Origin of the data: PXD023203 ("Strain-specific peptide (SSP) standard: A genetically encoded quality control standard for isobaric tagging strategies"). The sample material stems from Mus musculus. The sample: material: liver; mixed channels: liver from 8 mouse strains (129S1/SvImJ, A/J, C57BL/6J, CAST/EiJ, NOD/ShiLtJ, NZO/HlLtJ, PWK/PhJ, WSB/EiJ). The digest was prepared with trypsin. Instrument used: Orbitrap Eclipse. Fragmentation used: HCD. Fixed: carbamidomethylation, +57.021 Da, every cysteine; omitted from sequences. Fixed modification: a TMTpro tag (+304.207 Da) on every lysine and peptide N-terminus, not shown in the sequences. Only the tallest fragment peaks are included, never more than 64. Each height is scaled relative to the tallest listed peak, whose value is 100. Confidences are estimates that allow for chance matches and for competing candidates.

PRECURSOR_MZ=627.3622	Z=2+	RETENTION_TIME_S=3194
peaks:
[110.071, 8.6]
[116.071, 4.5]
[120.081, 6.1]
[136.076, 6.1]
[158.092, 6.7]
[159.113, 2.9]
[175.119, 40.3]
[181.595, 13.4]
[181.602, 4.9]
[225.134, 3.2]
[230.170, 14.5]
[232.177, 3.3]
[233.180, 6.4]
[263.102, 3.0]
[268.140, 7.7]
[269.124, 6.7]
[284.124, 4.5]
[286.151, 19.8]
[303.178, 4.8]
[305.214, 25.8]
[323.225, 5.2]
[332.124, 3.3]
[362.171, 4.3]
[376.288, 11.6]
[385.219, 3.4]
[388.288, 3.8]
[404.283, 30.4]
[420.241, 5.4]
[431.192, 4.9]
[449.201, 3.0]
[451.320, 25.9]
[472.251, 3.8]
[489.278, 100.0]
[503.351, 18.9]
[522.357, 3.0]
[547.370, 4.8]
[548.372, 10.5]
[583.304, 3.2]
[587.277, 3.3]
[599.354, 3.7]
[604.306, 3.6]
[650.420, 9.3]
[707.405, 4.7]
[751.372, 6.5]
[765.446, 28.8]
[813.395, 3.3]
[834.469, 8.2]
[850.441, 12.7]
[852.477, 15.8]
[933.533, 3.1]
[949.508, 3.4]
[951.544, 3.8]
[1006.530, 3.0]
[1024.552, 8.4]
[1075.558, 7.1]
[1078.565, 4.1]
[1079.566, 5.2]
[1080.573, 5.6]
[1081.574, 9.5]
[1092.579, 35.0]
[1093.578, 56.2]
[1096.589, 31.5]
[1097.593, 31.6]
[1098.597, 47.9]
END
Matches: {"VVFDSVQR": "99%"}
Monoisotopic mass: 1252.7100 Da
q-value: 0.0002
Taxon: Mus musculus
Precursor neutral mass: 1252.710 Da
Order not fixed by the main ion series: none
Fragment annotation: Imm-F at 120.081 | y1-NH3+ at 158.092 | y1+ at 175.119 | int FD at 263.102 | y2-NH3+ at 286.151 | y2+ at 303.178 | intact tag at 305.214 | int VFD at 362.171 | a1+ at 376.288 | y3-NH3+ at 385.219 | b1+ at 404.283 | int VFDS at 449.201 | y4-NH3+ at 472.251 | y4+ at 489.278 | b2+ at 503.351 | y5-NH3+ at 587.277 | y5+ at 604.306 | b3+ at 650.420 | y6+ at 751.372 | b4+ at 765.446 | b5-H2O+ at 834.469 | y7+ at 850.441 | b5+ at 852.477 | b6-H2O+ at 933.533 | b6+ at 951.544